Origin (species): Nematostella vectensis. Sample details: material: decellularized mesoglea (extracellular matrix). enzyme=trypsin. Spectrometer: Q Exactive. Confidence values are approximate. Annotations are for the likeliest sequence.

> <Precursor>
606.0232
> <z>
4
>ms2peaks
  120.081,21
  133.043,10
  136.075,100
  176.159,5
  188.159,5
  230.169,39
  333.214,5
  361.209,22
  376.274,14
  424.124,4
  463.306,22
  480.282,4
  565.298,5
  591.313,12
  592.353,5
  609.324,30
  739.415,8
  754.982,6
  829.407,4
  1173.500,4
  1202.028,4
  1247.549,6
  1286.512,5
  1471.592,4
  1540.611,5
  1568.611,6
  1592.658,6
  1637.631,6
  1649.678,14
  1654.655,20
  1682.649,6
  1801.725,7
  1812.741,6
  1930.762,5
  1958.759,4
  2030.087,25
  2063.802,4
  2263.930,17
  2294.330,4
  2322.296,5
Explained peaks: none
Interpretation: not identified
Precursor neutral mass: 2420.064 Da